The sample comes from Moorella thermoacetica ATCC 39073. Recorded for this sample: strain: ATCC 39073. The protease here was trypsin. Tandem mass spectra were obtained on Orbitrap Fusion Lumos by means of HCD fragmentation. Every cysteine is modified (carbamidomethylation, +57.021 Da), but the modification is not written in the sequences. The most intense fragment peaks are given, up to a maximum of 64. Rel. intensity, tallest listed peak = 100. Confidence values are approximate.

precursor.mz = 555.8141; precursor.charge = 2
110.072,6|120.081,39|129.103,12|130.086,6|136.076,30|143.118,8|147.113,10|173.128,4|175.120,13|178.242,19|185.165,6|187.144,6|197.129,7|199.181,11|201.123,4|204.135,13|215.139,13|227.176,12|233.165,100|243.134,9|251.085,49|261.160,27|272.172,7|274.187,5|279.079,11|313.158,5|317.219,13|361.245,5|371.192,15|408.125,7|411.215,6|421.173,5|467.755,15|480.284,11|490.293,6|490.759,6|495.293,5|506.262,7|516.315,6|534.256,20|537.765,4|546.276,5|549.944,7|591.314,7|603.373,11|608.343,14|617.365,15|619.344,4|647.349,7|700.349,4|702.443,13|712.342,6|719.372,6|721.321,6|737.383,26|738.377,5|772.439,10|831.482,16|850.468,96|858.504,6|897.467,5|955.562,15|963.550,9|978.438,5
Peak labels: 147.113 y1 +K, 204.135 y2 +G, 317.219 y3 +I, 480.284 y4 +Y, 608.343 y5 +Q, 737.383 y6 +E, 850.468 y7 +L, 963.550 y8 +I, 261.160 b2 +FI, 129.103 y1-H2O, 130.086 y1-NH3, 591.314 y5-NH3, 719.372 y6-H2O, 233.165 a2, 199.181 internal-IL-CO, 215.139 internal-LE-CO, 227.176 internal-IL, 243.134 internal-LE, 371.192 internal-LEQ, 421.173 internal-EQY, 534.256 internal-LEQY, 120.081 F immonium, 136.076 Y immonium
Candidate: FILEQYIGK (0.99)
Modified residues: none
Molecular formula: C54H83N11O14
Error: +1.4 ppm
Bond coverage: 8 of 8
Order taken from the database: none